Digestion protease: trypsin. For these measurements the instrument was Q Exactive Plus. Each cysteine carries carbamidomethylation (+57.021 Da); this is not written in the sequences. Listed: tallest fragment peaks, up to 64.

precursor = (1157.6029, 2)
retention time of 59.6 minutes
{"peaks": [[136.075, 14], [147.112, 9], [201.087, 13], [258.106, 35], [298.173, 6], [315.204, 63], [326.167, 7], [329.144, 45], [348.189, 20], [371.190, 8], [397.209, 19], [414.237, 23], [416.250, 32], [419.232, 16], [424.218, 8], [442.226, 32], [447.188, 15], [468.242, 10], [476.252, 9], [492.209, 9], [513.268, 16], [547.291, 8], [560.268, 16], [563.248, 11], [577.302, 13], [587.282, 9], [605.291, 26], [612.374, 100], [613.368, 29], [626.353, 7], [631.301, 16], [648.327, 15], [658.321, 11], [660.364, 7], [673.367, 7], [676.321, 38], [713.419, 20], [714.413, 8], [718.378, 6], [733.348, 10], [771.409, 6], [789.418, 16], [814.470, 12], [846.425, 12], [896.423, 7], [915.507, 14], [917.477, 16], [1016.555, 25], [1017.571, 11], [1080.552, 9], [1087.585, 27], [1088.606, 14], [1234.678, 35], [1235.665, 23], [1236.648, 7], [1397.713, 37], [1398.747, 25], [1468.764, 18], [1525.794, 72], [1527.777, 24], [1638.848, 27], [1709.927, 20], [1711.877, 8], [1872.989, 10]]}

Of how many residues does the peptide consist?
Length: 23 residues.

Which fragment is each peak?
y6 612.374, y15 1525.794, y3 315.204, b4 329.144, b7 676.321, y13 1397.713, b3 258.106, y12 1234.678, b5 442.226, y4 416.250, y16 1638.848, y11 1087.585, b6 605.291, y10 1016.555, y17 1709.927, int ALY 348.189, y7 713.419, y14 1468.764, b8 789.418, b10 917.477, y9 915.507, immonium Y 136.075, int EA 201.087, y8 814.470, b9 846.425, b7-H2O 658.321, y18 1872.989, y1 147.112, b6-H2O 587.282, b11 1080.552, int GEAL 371.190, b5-H2O 424.218, y3-NH3 298.173, b8-H2O 771.409

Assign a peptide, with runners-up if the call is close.
AGEALYALGAYFATTTTPVTPAK
Est. probability: 99%

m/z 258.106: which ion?
The peak at m/z 258.106 comes from b3, that is, the first 3 residues (AGE), charge 1+.